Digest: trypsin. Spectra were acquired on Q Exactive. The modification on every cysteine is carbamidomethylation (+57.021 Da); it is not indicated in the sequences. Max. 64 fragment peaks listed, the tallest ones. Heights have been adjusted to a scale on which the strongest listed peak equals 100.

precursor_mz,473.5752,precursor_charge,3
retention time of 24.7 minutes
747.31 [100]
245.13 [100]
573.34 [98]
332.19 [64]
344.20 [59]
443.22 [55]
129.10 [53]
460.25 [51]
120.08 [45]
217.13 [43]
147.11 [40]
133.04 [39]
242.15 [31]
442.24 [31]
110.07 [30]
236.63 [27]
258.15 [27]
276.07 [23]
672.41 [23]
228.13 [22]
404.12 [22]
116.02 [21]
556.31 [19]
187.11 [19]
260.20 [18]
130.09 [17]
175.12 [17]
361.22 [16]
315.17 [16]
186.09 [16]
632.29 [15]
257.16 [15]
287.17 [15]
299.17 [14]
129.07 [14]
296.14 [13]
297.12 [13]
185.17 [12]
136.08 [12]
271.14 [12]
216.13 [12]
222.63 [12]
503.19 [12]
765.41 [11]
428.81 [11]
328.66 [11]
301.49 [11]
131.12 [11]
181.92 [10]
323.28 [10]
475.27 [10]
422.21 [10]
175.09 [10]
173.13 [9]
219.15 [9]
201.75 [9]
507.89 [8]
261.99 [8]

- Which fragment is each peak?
  y1 +K at 147.11; y3 +GQ at 332.19; y4 +Q at 460.25; y5 +L at 573.34; y5^2 at 287.17; y6 +V at 672.41; b2 +PF at 245.13; b3 +V at 344.20; b5 +QC at 632.29; b6 +D at 747.31; y1-H2O at 129.10; y1-NH3 at 130.09; y2-H2O at 257.16; y2-NH3 at 258.15; y3-NH3 at 315.17; y4-H2O at 442.24; y4-NH3 at 443.22; y5-NH3 at 556.31; a2 at 217.13; int QG at 186.09; int VQ at 228.13; int LQ at 242.15; int CD at 276.07; int LQG at 299.17; int QCD at 404.12; int VQCD at 503.19; imm. F at 120.08; imm. C(cam) at 133.04

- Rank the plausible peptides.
  PFVQCDVLQGQK (0.99)